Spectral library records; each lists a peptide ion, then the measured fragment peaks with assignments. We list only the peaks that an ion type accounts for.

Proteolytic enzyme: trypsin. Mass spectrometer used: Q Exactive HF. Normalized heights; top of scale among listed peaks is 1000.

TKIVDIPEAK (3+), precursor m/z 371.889
129.10 [1000] (y(1)-H2O)
130.09 [196] (y(1)-NH3)
147.11 [206] (y(1))
218.15 [695] (y(2))
230.15 [324] (b(2))
298.14 [239] (int PEA)
329.18 [309] (y(3)-H2O)
347.19 [137] (y(3))
444.25 [575] (y(4))
557.33 [162] (b(5))
Certainty: firm, 99%

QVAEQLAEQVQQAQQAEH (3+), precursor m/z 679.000
156.08 [1000] (y(1))
200.14 [495] (a(2))
211.11 [163] (b(2)-NH3)
228.14 [346] (b(2))
267.11 [352] (y(2)-H2O)
285.12 [199] (y(2))
311.14 [402] (int AEQ-H2O)
328.16 [307] (int QQA)
329.15 [640] (int AEQ)
356.16 [535] (y(3))
410.20 [184] (b(4)-H2O)
428.22 [277] (b(4))
442.23 [266] (int AEQL)
457.20 [155] (int QQAE)
467.19 [254] (y(4)-NH3)
484.21 [225] (y(4))
538.26 [254] (b(5)-H2O)
539.25 [211] (b(5)-NH3)
556.27 [435] (b(5))
595.25 [188] (y(5)-NH3)
651.35 [248] (b(6)-H2O)
652.34 [241] (b(6)-NH3)
669.36 [361] (b(6))
683.32 [219] (y(6))
722.37 [215] (b(7)-H2O)
740.39 [166] (b(7))
811.36 [182] (y(7))
1038.49 [198] (y(9))
Certainty: firm, 99%